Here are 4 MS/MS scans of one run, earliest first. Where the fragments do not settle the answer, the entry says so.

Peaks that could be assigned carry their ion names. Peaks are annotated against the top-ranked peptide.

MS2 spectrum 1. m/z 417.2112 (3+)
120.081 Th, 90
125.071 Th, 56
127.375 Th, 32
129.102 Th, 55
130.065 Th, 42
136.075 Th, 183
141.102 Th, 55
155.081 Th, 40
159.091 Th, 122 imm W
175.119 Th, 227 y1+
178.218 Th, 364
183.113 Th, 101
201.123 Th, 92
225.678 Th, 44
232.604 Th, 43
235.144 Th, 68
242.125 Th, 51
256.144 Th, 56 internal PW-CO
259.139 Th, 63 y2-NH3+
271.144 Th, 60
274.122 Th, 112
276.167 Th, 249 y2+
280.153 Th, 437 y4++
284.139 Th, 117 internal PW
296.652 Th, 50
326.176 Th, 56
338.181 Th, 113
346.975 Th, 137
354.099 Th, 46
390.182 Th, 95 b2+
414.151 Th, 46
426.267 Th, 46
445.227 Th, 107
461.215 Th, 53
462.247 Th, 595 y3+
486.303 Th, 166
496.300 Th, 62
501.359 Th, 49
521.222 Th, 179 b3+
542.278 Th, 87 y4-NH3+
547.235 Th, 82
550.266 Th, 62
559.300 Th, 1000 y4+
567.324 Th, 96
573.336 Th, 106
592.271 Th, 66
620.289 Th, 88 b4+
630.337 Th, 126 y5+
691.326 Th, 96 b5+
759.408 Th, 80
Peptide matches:
1. M[+15.9949]K[+114.0429]MVAPWTR | 0.90
2. MK[+114.0429]M[+15.9949]VAPWTR | 0.10
PTMs: oxidation on M1 and a diglycine remnant of ubiquitin on K2
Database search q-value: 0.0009
From protein: Lysosomal-associated transmembrane protein 4B (LAPTM4B, Q86VI4)

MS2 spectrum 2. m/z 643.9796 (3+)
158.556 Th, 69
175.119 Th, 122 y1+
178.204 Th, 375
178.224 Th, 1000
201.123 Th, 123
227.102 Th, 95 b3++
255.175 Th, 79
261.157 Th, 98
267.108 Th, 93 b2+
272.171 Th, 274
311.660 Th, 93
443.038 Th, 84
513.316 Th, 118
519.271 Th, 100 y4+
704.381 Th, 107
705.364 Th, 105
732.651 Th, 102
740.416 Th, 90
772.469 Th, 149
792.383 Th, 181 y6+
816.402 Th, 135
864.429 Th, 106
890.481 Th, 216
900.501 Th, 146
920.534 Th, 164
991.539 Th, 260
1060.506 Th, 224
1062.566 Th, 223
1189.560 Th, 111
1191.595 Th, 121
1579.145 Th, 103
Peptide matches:
1. HEWIGK[+114.0429]NSASWALC[+57.0215]R at M+1 | 0.85
2. other | 0.15
PTMs: a diglycine remnant of ubiquitin on K6 and carbamidomethylation on C14
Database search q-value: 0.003
From protein: E3 ubiquitin-protein ligase Midline-1 (MID1, O15344)

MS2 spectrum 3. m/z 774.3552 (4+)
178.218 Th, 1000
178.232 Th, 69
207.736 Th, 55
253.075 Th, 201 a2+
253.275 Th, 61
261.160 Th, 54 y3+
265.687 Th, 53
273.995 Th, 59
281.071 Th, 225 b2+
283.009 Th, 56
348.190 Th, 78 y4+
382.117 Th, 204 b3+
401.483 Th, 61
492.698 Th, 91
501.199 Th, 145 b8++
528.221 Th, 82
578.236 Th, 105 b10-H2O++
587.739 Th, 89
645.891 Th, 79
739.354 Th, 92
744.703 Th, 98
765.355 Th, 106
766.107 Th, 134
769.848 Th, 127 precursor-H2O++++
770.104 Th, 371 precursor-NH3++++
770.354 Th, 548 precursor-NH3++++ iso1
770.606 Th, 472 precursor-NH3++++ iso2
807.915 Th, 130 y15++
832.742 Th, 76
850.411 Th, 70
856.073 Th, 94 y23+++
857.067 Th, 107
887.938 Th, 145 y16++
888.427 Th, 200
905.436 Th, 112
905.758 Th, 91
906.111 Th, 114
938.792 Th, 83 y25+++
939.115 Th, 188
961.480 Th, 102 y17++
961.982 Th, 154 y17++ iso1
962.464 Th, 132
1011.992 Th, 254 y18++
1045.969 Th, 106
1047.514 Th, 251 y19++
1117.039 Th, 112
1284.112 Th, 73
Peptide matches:
1. C[+39.9949]HTFTFSHATFC[+57.0215]GPVRPYFSLSYSGGK | 0.40
2. other | 0.60

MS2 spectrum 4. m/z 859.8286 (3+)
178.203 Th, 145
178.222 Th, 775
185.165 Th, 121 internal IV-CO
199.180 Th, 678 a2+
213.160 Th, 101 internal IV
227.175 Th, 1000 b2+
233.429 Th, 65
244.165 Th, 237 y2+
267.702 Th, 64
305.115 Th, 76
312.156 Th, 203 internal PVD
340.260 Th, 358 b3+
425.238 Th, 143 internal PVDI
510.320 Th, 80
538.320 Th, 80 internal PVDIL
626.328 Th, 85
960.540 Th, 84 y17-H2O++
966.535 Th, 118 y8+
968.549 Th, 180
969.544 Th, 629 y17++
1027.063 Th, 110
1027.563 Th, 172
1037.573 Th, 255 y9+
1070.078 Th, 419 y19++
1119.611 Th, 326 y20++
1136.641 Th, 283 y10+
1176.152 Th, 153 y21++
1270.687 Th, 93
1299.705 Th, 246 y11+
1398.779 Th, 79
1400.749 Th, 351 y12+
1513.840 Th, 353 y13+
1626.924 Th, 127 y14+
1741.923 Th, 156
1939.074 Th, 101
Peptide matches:
1. LLIVSNPVDILTYVAW[+3.9949]KISGFPK | 0.85
2. other | 0.15
PTMs: oxidation to kynurenine on W16
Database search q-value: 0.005
From protein: L-lactate dehydrogenase A chain (LDHA, P00338)

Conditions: organism=Homo sapiens. Sample details: strain: HEK293T; material: cells; genotype: mysterin RING finger and RZ finger mutant (H4014N/H4509A) overexpression; extract: K-ε-GG ubiquitin remnant peptide enrichment. Digestion: trypsin. Data were collected with HCD fragmentation on Orbitrap Fusion Lumos.